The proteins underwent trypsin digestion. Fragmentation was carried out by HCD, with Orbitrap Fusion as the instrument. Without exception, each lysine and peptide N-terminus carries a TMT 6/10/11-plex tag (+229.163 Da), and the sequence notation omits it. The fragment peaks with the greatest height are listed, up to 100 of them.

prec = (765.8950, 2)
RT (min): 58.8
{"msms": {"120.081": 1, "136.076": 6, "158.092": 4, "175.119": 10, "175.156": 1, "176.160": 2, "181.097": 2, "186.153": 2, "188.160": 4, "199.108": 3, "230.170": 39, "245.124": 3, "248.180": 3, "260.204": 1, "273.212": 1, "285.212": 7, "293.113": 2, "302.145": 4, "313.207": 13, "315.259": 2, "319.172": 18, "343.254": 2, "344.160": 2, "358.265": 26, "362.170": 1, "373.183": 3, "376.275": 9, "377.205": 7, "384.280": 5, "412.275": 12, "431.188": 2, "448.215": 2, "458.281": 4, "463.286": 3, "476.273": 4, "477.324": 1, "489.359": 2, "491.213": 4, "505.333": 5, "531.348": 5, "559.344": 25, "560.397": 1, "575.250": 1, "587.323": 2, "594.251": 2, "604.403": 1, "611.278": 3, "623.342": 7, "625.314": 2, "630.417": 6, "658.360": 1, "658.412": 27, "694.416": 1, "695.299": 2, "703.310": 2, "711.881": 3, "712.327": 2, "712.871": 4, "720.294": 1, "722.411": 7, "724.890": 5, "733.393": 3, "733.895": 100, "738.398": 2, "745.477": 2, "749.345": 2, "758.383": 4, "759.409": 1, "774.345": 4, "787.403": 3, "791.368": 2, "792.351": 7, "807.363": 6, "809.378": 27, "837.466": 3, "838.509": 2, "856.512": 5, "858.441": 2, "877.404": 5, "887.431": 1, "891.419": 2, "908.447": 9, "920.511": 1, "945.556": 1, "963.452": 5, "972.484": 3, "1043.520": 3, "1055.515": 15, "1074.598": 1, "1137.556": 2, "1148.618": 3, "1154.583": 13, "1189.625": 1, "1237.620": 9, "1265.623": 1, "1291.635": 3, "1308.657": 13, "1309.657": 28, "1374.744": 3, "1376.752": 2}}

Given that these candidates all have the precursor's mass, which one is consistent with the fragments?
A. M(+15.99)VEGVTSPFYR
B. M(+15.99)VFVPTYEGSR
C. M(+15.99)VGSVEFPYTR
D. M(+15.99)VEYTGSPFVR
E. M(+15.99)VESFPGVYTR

Selected: B, M(+15.99)VFVPTYEGSR. The b and y ion matches total 5 for A, 14 for B, 5 for C, 5 for D and 5 for E.

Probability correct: 0.99
Peak assignments: 175.119 (y1); 319.172 (y3); 448.215 (y4); 611.278 (y5); 712.327 (y6); 809.378 (y7); 908.447 (y8); 1055.515 (y9); 1154.583 (y10); 377.205 (b1); 476.273 (b2); 623.342 (b3); 722.411 (b4); 920.511 (b6); 158.092 (y1-17); 245.124 (y2-17); 302.145 (y3-17); 431.188 (y4-17); 594.251 (y5-17); 695.299 (y6-17); 791.368 (y7-18); 792.351 (y7-17); 891.419 (y8-17); 1137.556 (y10-17); 412.275 (b2-64); 559.344 (b3-64); 658.412 (b4-64); 856.512 (b6-64); 1148.618 (b8-64); 694.416 (a4); 733.895 (parent-64^2); 344.160 (internal PTY-18); 362.170 (internal PTY); 491.213 (internal PTYE); 120.081 (immonium F); 136.076 (immonium Y); 230.170 (intact tag)